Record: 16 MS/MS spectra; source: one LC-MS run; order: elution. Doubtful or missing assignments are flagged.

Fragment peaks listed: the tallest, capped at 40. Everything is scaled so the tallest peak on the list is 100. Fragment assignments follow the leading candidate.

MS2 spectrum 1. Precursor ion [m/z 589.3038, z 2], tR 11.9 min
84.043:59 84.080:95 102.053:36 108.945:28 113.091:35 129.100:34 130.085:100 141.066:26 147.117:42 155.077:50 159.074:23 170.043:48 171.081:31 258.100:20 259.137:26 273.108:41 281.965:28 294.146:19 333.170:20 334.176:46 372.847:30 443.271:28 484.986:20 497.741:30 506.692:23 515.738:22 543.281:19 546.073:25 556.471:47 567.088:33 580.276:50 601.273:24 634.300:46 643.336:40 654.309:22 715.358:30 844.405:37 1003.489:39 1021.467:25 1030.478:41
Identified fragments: 130.085 = y1-NH3, 84.080 = imm. K-NH3, 84.043 = imm. E-H2O, 580.276 = precursor-NH3 2+, 634.300 = y6, 1030.478 = b10, 844.405 = b8, 102.053 = imm. E, 129.100 = y1-H2O, 715.358 = b7, 515.738 = b10 2+, 333.170 = y3, 543.281 = b5
Match: RSAVETAEGEK isolated at M+1
Confidence: weak, 50%
Alternative assignments: another sequence or form (weak, 50%)

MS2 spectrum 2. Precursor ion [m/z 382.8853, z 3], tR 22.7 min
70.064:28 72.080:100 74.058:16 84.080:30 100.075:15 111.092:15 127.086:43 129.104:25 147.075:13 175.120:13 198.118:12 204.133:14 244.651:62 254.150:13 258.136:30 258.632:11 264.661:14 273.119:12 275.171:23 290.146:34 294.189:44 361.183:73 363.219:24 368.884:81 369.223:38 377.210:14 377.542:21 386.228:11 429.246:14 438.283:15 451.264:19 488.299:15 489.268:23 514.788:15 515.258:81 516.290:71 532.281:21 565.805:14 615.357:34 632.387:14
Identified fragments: 72.080 = imm. V, 515.258 = y4-NH3, 361.183 = y3, 516.290 = b4, 290.146 = y2, 615.357 = b5, 258.136 = y4-NH3 2+, 70.064 = imm. P, 532.281 = y4, 377.210 = precursor-NH3 3+, 429.246 = b7 2+, 175.120 = y1, 273.119 = y2-NH3
Match: YRPVVK[Carbamyl]ADR
Confidence: strong, 90%
Alternative assignments: none in contention
Modifications: carbamylation on K6; Residues whose order the peaks leave open: Y1-V4

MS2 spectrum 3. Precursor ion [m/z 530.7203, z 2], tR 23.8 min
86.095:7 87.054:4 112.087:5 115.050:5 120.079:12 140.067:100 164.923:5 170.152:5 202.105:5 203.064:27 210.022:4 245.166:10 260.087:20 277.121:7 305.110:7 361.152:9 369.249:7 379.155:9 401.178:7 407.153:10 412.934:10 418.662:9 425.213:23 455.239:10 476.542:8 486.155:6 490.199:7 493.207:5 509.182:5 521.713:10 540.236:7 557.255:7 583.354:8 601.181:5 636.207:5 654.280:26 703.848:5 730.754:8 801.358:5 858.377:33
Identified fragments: 858.377 = y7, 203.064 = b2, 654.280 = y5, 425.213 = y3, 260.087 = b3, 120.079 = imm. F, 407.153 = b4, 521.713 = precursor-H2O 2+, 540.236 = y4, 401.178 = y6 2+, 801.358 = y6, 112.087 = imm. R-NH3, 87.054 = imm. N
Match: SN[Deamidated]GFNDSYR
Confidence: strong, 95%
Alternative assignments: none in contention
Modifications: deamidation on N2; Residues whose order the peaks leave open: S1-N2, S7-R9

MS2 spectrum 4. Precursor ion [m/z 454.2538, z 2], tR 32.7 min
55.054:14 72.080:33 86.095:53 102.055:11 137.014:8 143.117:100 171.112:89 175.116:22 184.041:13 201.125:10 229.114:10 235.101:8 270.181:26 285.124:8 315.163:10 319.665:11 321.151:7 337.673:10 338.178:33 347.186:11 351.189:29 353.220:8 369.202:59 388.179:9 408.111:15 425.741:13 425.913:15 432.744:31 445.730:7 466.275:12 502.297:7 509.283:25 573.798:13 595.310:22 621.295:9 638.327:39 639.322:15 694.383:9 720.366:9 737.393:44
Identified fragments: 143.117 = a2, 171.112 = b2, 369.202 = y5 2+, 86.095 = imm. L/I, 737.393 = y5, 638.327 = y4, 72.080 = imm. V, 338.178 = y2, 270.181 = b3, 509.283 = y3, 175.116 = y1, 425.741 = y6 2+, 102.055 = imm. E, 319.665 = y4 2+, 621.295 = y4-NH3, 720.366 = y5-NH3, 321.151 = y2-NH3
Match: GLVEK[Carbamyl]YR
Confidence: weak, 55%
Alternative assignments: another sequence or form (weak, 45%)

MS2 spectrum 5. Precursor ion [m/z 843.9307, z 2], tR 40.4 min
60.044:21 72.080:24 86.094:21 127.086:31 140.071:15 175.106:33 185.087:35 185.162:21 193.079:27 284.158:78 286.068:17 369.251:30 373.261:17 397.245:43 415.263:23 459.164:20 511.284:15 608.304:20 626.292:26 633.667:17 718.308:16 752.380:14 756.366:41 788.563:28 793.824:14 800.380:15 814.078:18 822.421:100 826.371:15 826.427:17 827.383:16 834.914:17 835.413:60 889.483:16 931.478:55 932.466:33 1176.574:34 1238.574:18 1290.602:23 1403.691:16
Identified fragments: 284.158 = b3, 835.413 = precursor-NH3 2+, 931.478 = y9, 397.245 = b4, 756.366 = b8, 72.080 = imm. V, 415.263 = y3, 1290.602 = y13, 60.044 = a1, 86.094 = imm. L/I, 608.304 = b7-NH3, 834.914 = precursor-H2O 2+, 1403.691 = y14, 511.284 = b5
Match: SPVINGGMPSTSGSPK[Carbamyl]K
Confidence: very weak, 30%
Alternative assignments: SPVINGGMPSTSGSPKK[Carbamyl] (very weak, 10%); another sequence or form (weak, 60%)
The peaks do not settle the modification site.

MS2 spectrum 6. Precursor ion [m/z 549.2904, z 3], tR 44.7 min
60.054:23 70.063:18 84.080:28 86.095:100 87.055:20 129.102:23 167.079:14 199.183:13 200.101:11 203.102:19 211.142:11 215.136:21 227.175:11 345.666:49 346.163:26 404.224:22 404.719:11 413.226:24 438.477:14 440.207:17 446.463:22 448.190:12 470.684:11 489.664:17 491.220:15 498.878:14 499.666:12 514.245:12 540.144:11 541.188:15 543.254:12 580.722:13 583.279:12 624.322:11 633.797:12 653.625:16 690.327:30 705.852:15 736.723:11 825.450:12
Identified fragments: no assignments
Match: unassigned

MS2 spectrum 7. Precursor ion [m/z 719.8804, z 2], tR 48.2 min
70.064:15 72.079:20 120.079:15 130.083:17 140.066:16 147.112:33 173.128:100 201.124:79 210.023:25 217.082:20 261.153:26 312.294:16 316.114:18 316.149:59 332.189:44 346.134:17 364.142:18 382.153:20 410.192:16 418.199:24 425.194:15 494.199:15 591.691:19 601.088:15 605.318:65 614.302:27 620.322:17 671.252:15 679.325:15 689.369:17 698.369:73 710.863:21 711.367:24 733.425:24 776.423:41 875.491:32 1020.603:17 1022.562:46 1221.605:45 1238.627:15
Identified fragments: 173.128 = a2, 201.124 = b2, 605.318 = y6, 316.149 = b3, 1022.562 = y9, 1221.605 = y11-NH3, 332.189 = y3, 776.423 = y7, 147.112 = y1, 875.491 = y8, 261.153 = y2, 711.367 = precursor-NH3 2+, 710.863 = precursor-H2O 2+, 72.079 = imm. V, 217.082 = int DT, 130.083 = y1-NH3, 120.079 = imm. F, 1238.627 = y11
Match: TVDTFVK[Carbamyl]SSVANK
Confidence: strong, 90%
Alternative assignments: none in contention
Modifications: carbamylation on K7; Residues whose order the peaks leave open: T1-V2, S8-V10

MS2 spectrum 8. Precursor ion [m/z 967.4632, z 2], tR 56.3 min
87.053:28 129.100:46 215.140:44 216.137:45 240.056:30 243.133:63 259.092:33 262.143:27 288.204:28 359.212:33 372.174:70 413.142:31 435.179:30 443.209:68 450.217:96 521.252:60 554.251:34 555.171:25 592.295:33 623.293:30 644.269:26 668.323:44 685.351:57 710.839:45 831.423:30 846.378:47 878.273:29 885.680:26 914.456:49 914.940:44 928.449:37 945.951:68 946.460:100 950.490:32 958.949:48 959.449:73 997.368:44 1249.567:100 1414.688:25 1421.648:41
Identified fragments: 1249.567 = y11, 450.217 = y4, 959.449 = precursor-NH3 2+ M+1, 372.174 = b3, 443.209 = b4, 243.133 = b2, 521.252 = y5, 685.351 = b6, 958.949 = precursor-NH3 2+, 129.100 = y1-H2O, 710.839 = y12 2+, 215.140 = a2, 668.323 = b6-NH3, 259.092 = int EE, 592.295 = y6, 262.143 = y2
Match: IEEAAK[Carbamyl]DNEWLAASTDK
Confidence: strong, 90%
Alternative assignments: none in contention
Modifications: carbamylation on K6; Residues whose order the peaks leave open: I1-E2, D7-L11, S14-T15, D16-K17

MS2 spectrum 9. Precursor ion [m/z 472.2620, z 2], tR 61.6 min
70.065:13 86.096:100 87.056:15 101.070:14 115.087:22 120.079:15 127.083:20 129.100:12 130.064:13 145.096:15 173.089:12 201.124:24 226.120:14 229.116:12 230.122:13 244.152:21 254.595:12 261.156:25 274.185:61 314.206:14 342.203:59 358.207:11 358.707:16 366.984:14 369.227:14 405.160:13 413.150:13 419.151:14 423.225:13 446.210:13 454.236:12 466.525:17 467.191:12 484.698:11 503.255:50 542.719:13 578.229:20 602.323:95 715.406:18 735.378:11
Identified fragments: 86.096 = imm. L/I, 602.323 = y5, 274.185 = y2, 342.203 = b3, 503.255 = y4, 201.124 = a2, 715.406 = y6, 87.056 = imm. N, 314.206 = a3, 229.116 = b2, 358.207 = y6 2+
Match: [Formyl]-SLLVNDVR
Confidence: moderate, 70%
Alternative assignments: S[Formyl]LLVNDVR (very weak, 20%)
The peaks do not settle the modification site.

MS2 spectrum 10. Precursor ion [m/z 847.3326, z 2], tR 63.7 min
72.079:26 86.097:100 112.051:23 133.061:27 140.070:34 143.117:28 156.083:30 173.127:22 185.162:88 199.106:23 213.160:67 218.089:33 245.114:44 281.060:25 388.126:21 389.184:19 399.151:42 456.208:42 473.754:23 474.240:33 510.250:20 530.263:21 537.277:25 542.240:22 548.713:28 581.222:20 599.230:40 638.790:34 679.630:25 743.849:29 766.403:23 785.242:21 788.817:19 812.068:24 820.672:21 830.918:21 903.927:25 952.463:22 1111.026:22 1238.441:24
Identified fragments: 86.097 = imm. L/I, 245.114 = y2, 456.208 = y4, 399.151 = int GPED, 599.230 = b6, 1238.441 = b11, 581.222 = b6-H2O
Match: AEGPEDPEIFDPNPE and a calcium ion in place of two protons (+37.947 Da), position not fixed by the fragments
Confidence: weak, 40%
Alternative assignments: another sequence or form (weak, 60%)

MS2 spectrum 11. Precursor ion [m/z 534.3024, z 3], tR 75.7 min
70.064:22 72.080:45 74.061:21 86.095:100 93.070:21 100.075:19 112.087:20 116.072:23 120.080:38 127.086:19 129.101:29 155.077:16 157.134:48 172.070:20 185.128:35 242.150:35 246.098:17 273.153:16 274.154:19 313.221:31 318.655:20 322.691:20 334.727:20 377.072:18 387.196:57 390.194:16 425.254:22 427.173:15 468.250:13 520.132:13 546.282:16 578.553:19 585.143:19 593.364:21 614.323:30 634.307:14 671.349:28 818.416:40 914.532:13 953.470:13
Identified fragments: 86.095 = imm. L/I, 387.196 = y3, 157.134 = a2, 72.080 = imm. V, 818.416 = y7, 120.080 = imm. F, 242.150 = b3, 185.128 = b2, 614.323 = y5, 671.349 = y6, 70.064 = imm. P, 112.087 = imm. R-NH3, 172.070 = int GN, 273.153 = int TK[Carbamyl]
Match: IAGVGLTK[Carbamyl]FGNLPDR
Confidence: weak, 40%
Alternative assignments: another sequence or form (weak, 60%)

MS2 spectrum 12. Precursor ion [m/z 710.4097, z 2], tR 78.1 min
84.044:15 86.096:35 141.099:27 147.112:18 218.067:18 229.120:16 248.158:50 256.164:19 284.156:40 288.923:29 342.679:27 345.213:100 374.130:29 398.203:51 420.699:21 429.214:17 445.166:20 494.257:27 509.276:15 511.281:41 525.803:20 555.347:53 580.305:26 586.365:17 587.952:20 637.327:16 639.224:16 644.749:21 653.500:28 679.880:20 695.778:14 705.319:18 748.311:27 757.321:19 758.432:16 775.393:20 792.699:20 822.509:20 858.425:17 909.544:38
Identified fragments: 345.213 = y3, 555.347 = y5, 398.203 = b4, 248.158 = y2, 511.281 = b5, 284.156 = b3, 909.544 = y9, 86.096 = imm. L/I, 494.257 = b5-NH3, 580.305 = b6-H2O, 822.509 = y8, 256.164 = a3, 147.112 = y1, 637.327 = b7-H2O
Match: [Delta:H(2)C(2)]-TGVNLSGPIPLPTK
Confidence: strong, 90%
Alternative assignments: none in contention
Modifications: an acetaldehyde adduct on the N-terminus; Residues whose order the peaks leave open: T1-V3, G7-I9, P10-L11

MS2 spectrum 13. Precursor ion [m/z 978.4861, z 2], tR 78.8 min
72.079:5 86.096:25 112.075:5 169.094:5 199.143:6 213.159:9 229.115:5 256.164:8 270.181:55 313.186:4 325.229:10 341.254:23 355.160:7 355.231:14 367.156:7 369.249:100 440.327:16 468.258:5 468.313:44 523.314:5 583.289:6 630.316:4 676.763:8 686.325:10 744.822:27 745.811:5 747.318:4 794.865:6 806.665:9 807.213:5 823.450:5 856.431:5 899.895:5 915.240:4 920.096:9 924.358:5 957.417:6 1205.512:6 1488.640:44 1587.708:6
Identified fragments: 369.249 = b4, 270.181 = b3, 1488.640 = y14, 468.313 = b5, 744.822 = y14 2+, 86.096 = imm. L/I, 341.254 = a4, 686.325 = y6, 213.159 = int VI, 355.160 = int PGEA, 1205.512 = y11, 1587.708 = y15, 199.143 = int VV, 72.079 = imm. V
Match: GVIVVPGEAFGEN[Deamidated]GYGYAR
Confidence: weak, 60%
Alternative assignments: another sequence or form (weak, 40%)

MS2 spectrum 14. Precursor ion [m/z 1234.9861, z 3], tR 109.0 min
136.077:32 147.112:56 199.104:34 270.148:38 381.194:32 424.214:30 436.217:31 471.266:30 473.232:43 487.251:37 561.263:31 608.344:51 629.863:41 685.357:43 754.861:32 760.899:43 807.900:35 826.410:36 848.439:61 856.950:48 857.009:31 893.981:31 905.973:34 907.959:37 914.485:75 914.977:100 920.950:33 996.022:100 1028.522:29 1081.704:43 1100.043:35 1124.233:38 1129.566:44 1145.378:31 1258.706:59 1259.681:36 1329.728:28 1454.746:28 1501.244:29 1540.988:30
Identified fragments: 996.022 = y19 2+, 914.485 = y18 2+, 848.439 = y8, 1258.706 = y12, 856.950 = y17-H2O 2+, 1129.566 = b12, 685.357 = b7, 629.863 = y12 2+, 826.410 = b9-NH3, 905.973 = y18-NH3 2+, 136.077 = imm. Y, 1329.728 = y13
Match: ADIQSAVSAATNLSVNAVYPTAQTAPSLIAKATSEAK[Carbamyl]
Confidence: weak, 40%
Alternative assignments: another sequence or form (weak, 60%)

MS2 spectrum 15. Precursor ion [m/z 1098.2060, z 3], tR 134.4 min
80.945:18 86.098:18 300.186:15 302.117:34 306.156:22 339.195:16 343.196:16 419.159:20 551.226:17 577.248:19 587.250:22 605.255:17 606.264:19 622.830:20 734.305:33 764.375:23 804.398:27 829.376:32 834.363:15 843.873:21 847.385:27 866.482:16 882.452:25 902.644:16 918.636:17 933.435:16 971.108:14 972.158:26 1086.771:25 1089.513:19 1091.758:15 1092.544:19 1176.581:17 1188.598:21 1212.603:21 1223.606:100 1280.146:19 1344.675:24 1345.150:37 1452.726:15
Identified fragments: 1223.606 = y24 2+, 302.117 = b3-H2O, 734.305 = b7, 829.376 = b8-H2O, 804.398 = y8, 847.385 = b8, 1344.675 = y26 2+, 306.156 = y2, 587.250 = b6-H2O, 1188.598 = y12, 419.159 = int TMAD, 1280.146 = y25 2+, 1092.544 = precursor-NH3 3+, 86.098 = imm. L/I, 605.255 = b6, 933.435 = y9
Match: STMADVEIPEGMVGLDVPLQALAEEAGGAIMR and a sodium ion in place of a proton (+21.982 Da), position not fixed by the fragments
Confidence: weak, 40%
Alternative assignments: another sequence or form (weak, 60%)

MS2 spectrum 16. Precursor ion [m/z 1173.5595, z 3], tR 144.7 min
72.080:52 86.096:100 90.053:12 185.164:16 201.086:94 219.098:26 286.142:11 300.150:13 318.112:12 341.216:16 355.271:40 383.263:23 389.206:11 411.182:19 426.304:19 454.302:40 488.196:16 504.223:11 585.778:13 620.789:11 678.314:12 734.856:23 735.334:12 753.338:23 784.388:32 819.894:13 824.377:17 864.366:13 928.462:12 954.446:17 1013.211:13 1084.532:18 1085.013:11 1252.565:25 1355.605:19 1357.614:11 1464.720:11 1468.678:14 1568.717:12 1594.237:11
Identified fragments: 86.096 = imm. L/I, 201.086 = y2-H2O, 72.080 = imm. V, 454.302 = b5, 355.271 = a4, 219.098 = y2, 1252.565 = y12, 383.263 = b4, 753.338 = y7, 1355.605 = b13, 426.304 = a5, 824.377 = y8, 341.216 = int VGIA, 185.164 = a2, 1468.678 = b14, 735.334 = y7-H2O, 90.053 = y1, 318.112 = int MAD, 389.206 = y4, 1464.720 = y14
Match: LVGIAPDNEEMADIVAETGELVDEALANLDGIEA and a sodium ion in place of a proton (+21.982 Da), position not fixed by the fragments
Confidence: weak, 40%
Alternative assignments: another sequence or form (weak, 60%)

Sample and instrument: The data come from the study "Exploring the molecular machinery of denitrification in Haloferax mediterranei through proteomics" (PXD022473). Organism(s): Haloferax mediterranei ATCC 33500. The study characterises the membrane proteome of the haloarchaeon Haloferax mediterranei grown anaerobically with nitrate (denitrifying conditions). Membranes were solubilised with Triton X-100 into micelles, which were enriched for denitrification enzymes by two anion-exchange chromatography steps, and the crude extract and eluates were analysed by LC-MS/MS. The protease used was trypsin. The data were collected using CID fragmentation.